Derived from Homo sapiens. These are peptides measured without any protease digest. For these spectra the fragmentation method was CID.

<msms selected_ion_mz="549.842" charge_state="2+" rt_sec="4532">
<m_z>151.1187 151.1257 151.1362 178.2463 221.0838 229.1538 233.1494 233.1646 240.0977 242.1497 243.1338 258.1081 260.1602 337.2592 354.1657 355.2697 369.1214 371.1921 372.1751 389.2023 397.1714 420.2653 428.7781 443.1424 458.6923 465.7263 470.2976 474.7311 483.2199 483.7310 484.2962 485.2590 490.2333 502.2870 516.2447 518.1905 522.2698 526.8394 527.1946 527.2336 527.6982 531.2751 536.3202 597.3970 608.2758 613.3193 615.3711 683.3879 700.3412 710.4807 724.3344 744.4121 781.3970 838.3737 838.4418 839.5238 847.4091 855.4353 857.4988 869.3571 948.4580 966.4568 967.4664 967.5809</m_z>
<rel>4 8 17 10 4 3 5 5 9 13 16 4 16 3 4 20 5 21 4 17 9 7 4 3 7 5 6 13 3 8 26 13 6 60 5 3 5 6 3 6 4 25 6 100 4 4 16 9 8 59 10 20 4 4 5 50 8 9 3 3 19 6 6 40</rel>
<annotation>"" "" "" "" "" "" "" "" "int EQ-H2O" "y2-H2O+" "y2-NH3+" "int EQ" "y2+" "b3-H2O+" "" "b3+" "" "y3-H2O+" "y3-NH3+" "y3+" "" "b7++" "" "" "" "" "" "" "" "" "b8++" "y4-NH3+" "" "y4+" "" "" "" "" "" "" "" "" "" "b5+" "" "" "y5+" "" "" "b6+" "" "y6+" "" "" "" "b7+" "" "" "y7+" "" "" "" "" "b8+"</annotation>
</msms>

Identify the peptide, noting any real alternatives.
KLIEILEQL
Estimated confidence: 99%

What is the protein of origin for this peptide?
Dehydrogenase/reductase SDR family member 12 (DHRS12, A0PJE2), residues 304 to 312.

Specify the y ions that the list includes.
y2, y3, y4, y5, y6 and y7.

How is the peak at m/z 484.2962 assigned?
m/z 484.2962 represents b8++, namely the first 8 residues (KLIEILEQ), charge 2+.

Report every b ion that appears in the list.
b3, b5, b6, b7 and b8.